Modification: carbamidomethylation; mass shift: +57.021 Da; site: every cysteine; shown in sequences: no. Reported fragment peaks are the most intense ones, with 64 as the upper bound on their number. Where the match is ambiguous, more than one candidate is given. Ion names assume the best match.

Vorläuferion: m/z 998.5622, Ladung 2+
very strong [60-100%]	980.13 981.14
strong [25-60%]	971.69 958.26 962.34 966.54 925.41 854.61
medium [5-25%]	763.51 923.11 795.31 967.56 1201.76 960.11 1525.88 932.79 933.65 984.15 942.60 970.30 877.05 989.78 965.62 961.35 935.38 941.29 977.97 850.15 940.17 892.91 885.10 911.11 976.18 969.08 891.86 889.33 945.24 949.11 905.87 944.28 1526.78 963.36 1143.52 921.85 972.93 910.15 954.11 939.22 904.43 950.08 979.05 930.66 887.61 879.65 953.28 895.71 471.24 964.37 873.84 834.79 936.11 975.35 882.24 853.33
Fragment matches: 854.61 (y8) | 925.41 (y9 +A) | 1201.76 (y11 +M[Dioxidation]L) | 1525.88 (y14 +PQV) | 763.51 (y14++) | 885.10 (y16++ +QD) | 471.24 (b4) | 795.31 (b7 +PQV) | 958.26 (b8 +M[Dioxidation]) | 941.29 (b8-NH3) | 989.78 (precursor-H2O++) | 1526.78 (y14 isotope)
Peptide call: INQDPQVM[Dioxidation]LAPLISIALK - low
Observed mass: 1995.110 Da

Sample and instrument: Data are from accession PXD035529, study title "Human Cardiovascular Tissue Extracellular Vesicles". Sample details: organism: Homo sapiens; material: aortic valve tissue extracellular vesicles. Digestion of the proteins employed trypsin. Spectra were acquired by CID fragmentation; the instrument was Orbitrap Fusion Lumos. The fragment scans are low resolution (about ±0.5 m/z).